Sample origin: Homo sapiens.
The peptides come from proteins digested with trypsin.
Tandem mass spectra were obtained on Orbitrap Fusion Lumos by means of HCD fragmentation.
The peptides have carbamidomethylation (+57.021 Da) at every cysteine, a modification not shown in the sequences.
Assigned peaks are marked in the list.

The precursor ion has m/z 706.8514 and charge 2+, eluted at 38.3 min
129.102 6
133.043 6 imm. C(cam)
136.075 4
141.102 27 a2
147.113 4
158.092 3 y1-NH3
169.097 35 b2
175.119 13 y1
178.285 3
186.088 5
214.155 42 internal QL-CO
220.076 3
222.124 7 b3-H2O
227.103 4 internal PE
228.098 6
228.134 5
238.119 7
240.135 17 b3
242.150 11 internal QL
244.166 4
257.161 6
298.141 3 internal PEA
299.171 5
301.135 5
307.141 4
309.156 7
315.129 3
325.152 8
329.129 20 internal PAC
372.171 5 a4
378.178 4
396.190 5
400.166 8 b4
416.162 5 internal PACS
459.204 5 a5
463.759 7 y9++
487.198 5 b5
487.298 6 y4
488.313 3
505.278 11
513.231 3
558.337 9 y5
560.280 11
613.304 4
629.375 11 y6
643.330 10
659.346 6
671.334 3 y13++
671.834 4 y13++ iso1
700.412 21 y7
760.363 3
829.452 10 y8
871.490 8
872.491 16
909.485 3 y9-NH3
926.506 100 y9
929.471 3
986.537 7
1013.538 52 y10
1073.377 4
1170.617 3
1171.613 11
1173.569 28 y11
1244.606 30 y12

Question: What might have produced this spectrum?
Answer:
  APACSPEAAAAQLR [99%]

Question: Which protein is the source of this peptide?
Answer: F-BAR domain only protein 1 (FCHO1, O14526), residues 368 to 381.

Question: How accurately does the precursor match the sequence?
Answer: The m/z should be 706.8512 in theory, so the error is +0.3 ppm.